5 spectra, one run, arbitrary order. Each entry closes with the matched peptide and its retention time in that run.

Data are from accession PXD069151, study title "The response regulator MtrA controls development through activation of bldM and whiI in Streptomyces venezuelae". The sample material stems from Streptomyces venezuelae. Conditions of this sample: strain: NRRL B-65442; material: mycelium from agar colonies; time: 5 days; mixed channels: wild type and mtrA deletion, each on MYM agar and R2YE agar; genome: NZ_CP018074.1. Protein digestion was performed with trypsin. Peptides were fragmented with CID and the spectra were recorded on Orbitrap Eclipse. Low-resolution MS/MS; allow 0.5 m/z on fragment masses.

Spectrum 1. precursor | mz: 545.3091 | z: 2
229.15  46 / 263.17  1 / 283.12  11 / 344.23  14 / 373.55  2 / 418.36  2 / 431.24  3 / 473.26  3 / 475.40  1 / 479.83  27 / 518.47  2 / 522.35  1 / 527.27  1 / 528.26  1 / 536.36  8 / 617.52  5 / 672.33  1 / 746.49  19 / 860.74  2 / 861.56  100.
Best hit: [TMTpro]-LGAAEDPL (99%)
Assigned peaks:
mz,ion
861.56,b6
229.15,y2
746.49,b5
344.23,y3
536.36,parent-H2O++
617.52,b4
473.26,y4
418.36,b1
475.40,b2
Elution time: 72.5 minutes

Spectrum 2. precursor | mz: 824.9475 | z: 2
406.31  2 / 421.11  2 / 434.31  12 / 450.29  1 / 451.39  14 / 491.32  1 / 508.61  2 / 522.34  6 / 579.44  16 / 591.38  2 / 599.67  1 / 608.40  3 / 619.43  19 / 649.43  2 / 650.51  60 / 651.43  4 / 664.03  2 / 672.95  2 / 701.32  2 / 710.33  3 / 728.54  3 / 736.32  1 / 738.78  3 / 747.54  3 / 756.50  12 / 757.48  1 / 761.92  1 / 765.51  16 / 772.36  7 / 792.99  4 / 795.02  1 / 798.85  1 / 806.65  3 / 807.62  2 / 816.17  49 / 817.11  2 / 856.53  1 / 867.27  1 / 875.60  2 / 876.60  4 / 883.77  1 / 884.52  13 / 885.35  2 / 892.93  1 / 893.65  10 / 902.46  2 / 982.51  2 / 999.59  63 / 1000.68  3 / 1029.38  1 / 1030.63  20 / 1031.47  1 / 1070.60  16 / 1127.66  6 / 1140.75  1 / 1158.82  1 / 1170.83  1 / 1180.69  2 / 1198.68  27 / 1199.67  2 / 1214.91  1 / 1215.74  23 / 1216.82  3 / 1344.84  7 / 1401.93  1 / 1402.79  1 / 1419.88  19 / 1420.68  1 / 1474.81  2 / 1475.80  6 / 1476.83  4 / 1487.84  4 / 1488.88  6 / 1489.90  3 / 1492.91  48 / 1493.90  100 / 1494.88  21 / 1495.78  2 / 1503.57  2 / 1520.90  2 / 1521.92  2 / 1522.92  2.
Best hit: [TMTpro]-EGQHQDAGAK[TMTpro] (99%)
Assigned peaks:
mz,ion
999.59,b6
650.51,y4
816.17,parent-H2O++
1198.68,b9
1215.74,y9
1030.63,y7
619.43,b3
1070.60,b7
765.51,y5
579.44,y3
451.39,y1
884.52,b5
434.31,b1
756.50,b4
893.65,y6
522.34,y2
1127.66,b8
876.60,y6-NH3
651.43,y4 iso1
608.40,y9++
1000.68,b6 iso1
1216.82,y9 iso1
728.54,a4
747.54,y5-H2O
591.38,a3
1180.69,b9-H2O
875.60,y6-H2O
982.51,b6-NH3
885.35,b5 iso1
1199.67,b9 iso1
1031.47,y7 iso1
757.48,b4 iso1
Elution time: 28.8 minutes

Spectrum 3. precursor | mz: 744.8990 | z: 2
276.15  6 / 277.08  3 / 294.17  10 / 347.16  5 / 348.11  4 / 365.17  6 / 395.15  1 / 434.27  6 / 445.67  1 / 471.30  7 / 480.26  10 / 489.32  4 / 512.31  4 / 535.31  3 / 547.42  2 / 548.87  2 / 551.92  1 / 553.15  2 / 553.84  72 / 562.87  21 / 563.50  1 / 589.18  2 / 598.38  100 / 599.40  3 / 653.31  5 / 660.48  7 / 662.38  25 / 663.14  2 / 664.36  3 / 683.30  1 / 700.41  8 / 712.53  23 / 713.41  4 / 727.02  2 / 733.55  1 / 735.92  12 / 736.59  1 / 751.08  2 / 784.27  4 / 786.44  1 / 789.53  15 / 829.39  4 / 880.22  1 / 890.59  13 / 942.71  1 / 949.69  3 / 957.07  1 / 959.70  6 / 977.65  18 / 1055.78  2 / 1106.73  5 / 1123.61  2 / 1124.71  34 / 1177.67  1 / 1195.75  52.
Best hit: [TMTpro]-ELLETSFAQF (99%)
Assigned peaks:
mz,ion
1195.75,b8
1124.71,b7
977.65,b6
789.53,b4
890.59,b5
735.92,parent-H2O++
294.17,y2
700.41,y6
660.48,b3
276.15,y2-H2O
959.70,b6-H2O
365.17,y3
434.27,b1
347.16,y3-H2O
1106.73,b7-H2O
829.39,y7
512.31,y4
949.69,a6
547.42,b2
1177.67,b8-H2O
Elution time: 96.5 minutes

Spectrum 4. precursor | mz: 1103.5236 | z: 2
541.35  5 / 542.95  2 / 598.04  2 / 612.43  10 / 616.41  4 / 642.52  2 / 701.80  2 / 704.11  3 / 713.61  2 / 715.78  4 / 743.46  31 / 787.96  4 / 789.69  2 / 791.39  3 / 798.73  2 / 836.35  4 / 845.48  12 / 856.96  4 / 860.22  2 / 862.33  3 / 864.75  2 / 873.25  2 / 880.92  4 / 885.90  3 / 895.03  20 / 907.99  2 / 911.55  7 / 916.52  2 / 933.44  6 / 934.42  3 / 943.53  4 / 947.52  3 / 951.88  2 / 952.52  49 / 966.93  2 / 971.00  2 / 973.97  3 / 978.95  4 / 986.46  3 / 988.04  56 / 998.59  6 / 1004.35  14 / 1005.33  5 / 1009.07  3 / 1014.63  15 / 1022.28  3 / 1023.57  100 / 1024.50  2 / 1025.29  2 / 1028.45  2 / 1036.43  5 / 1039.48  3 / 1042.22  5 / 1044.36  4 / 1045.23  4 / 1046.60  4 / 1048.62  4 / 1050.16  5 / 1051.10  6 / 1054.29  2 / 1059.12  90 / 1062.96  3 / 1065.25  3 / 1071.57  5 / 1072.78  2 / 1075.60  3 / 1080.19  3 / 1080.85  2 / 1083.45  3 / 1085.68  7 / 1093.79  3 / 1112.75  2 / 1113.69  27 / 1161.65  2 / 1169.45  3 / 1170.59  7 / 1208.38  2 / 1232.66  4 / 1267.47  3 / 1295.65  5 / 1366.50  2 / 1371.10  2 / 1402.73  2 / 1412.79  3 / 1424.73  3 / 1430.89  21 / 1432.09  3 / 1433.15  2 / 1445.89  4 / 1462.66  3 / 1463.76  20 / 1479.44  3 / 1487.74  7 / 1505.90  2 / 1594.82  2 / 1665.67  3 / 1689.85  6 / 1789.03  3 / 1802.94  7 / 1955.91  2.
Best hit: [TMTpro]-VHAMPASDGPYGSDVDAAAA (99%)
Assigned peaks:
mz,ion
1023.57,b18++
1059.12,b19++
988.04,b17++
952.52,b16++
743.46,b4
1113.69,b8
1430.89,b11
1463.76,y16
895.03,b15++
1014.63,b18-H2O++
845.48,b14++
612.43,b3
911.55,b6
1487.74,b12
1085.68,a8
1170.59,b9
1802.94,y19
998.59,b7
1689.85,b14
541.35,b2
1036.43,y11
1295.65,y14
1075.60,y12-H2O
1665.67,y18
1412.79,b11-H2O
1789.03,b15
Elution time: 57.5 minutes

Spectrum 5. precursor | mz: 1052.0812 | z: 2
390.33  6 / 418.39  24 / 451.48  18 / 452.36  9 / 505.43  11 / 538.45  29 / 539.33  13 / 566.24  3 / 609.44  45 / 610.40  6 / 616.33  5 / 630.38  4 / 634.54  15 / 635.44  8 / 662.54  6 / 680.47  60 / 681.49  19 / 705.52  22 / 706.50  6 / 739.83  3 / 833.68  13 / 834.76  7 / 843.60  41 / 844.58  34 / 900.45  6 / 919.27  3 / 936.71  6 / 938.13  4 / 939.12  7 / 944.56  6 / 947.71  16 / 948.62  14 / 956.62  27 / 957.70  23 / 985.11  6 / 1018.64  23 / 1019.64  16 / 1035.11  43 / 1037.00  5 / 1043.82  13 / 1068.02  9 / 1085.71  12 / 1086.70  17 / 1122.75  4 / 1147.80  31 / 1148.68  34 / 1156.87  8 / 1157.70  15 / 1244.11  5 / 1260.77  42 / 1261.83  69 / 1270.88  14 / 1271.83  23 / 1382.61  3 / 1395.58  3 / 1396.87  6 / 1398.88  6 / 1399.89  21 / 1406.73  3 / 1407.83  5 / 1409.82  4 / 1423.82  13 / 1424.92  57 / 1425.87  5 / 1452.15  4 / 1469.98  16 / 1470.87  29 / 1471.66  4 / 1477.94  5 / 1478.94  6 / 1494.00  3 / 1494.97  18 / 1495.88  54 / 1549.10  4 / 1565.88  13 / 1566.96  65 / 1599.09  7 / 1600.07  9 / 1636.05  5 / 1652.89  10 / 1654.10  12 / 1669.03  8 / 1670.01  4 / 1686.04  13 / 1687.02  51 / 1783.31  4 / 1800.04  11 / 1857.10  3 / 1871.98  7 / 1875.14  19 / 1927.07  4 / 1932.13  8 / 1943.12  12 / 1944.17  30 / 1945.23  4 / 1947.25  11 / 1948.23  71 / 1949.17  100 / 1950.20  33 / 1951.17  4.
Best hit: [TMTpro]-LSEAQNAELYAASK[TMTpro] (99%)
Assigned peaks:
mz,ion
680.47,y4
609.44,y3
1260.77,b9
843.60,y5
1147.80,b8
538.45,y2
956.62,y6
418.39,b1
1018.64,b7
705.52,b4
681.49,y4 iso1
451.48,y1
1494.97,b11
1019.64,b7 iso1
947.71,b6
1469.98,y11
634.54,b3
1270.88,y9
539.33,y2 iso1
1423.82,b10
1686.04,y13
833.68,b5
1565.88,b12
1085.71,y7
505.43,b2
1652.89,b13
1156.87,y8
635.44,b3 iso1
1669.03,y13-NH3
834.76,b5 iso1
662.54,y4-H2O
1398.88,y10
610.40,y3 iso1
706.50,b4 iso1
1478.94,b11-NH3 iso1
390.33,a1
616.33,b3-H2O
1477.94,b11-NH3
1636.05,b13-NH3
1670.01,y13-NH3 iso1
1406.73,b10-NH3
Elution time: 65.4 minutes